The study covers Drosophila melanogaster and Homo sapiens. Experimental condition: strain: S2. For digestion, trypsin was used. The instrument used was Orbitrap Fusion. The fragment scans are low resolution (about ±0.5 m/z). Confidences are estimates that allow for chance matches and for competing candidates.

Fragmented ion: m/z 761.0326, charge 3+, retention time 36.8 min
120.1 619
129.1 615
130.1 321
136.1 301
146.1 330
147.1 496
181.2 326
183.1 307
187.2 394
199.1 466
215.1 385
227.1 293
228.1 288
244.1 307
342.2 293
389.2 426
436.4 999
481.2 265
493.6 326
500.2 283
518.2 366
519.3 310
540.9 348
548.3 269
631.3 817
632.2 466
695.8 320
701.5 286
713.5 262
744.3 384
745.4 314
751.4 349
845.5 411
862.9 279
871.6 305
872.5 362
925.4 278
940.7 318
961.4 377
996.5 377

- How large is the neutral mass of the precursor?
  2280.076 Da, i.e. (m/z − 1.00728) × 3.

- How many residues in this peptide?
  Its length is 19 residues.

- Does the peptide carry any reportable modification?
  Yes, the peptide is modified: acetylation on the N-terminus.

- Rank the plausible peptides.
  [Acetyl]-MDFNYHVDSALTTLLENQK 99%

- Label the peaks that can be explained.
  120.1: immonium F, 129.1: y1-H2O, 136.1: immonium Y, 146.1: a1, 147.1: y1, 389.2: y3, 500.2: y4-H2O, 518.2: y4, 631.3: y5, 744.3: y6, 845.5: y7

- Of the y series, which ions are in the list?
  y1, y3, y4, y5, y6 and y7.

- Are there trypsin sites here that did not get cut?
  No site was missed.